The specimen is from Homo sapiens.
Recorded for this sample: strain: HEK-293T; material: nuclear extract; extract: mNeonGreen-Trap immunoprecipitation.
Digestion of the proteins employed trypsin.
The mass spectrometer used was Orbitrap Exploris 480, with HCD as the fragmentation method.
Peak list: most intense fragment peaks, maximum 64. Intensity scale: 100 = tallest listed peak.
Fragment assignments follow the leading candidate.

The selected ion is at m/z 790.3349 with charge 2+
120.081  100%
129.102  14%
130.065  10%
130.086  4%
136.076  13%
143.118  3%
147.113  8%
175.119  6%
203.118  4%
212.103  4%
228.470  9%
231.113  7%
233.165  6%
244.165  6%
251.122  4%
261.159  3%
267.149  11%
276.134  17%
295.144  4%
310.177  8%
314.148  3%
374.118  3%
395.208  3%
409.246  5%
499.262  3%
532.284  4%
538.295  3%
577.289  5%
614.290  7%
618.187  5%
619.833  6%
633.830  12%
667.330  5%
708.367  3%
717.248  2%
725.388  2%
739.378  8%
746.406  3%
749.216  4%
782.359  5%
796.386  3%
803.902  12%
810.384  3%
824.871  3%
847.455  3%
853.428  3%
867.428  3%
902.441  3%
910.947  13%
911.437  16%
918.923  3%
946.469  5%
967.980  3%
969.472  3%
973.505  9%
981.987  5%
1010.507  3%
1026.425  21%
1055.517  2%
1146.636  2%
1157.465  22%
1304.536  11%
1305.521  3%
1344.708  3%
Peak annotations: imm. F at 120.081, y1-H2O at 129.102, y1-NH3 at 130.086, imm. Y at 136.076, y1 at 147.113, int(FF-CO) at 267.149, b3 at 276.134, int(FF) at 295.144, y2 at 310.177, int(EDE) at 374.118, y3 at 409.246, y4 at 538.295, y5 at 667.330, y6 at 782.359, y8 at 1026.425, y9 at 1157.465, y10 at 1304.536
Peptide: GAFFMDEDEEVYK
Confidence: 99%
Formula: C71H98N14O25S
Calculated mass: 1578.6548 Da
Matched intensity: 52%
Cleavages seen: 9 of 12
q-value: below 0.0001
Source protein: Microfibrillar-associated protein 1 (MFAP1, P55081)
Species: Homo sapiens
Order not shown by the fragments: G1-F3, D6-E7